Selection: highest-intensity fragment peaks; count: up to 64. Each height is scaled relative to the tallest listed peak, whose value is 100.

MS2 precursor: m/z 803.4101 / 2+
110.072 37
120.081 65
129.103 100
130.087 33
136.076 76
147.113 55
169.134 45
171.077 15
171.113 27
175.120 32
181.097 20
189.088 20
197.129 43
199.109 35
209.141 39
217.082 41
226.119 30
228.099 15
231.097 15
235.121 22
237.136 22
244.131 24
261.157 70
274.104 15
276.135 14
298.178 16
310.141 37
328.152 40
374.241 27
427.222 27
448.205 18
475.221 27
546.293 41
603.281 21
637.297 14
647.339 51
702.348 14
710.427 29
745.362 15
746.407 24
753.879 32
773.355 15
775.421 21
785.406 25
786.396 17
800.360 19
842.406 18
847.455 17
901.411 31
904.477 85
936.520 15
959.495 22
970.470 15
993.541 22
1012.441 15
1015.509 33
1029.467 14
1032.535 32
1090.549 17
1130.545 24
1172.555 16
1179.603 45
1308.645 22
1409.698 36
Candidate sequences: {"VPTEFQGTVTGDINK": 0.99}
Monoisotopic mass: 1604.8046 Da | Precursor mass error: +0.7 ppm | Matched intensity: 65% | Bond coverage: 13 of 14 | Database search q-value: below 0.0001 | Residues the ladder does not order: G11-D12
Peak identities: 120.08 = imm. F, 129.10 = y1-H2O, 130.09 = y1-NH3, 147.11 = y1, 169.13 = a2, 171.11 = int. PT-CO, 181.10 = int. PT-H2O, 197.13 = b2, 199.11 = int. PT, 231.10 = int. TE, 244.13 = y2-NH3, 261.16 = y2, 274.10 = int. TGD, 276.14 = int. FQ, 298.18 = b3, 310.14 = int. PTE-H2O, 328.15 = int. PTE, 374.24 = y3, 427.22 = b4, 475.22 = int. PTEF, 546.29 = y5, 603.28 = int. PTEFQ, 647.34 = y6, 702.35 = b6, 745.36 = y14-NH3 2+, 746.41 = y7, 753.88 = y14 2+, 842.41 = b8-H2O, 847.46 = y8, 904.48 = y9, 959.50 = b9, 1015.51 = y10-NH3, 1032.54 = y10, 1179.60 = y11, 1308.65 = y12, 1409.70 = y13

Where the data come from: The protein sample was treated with trypsin for digestion. Fragmentation by HCD.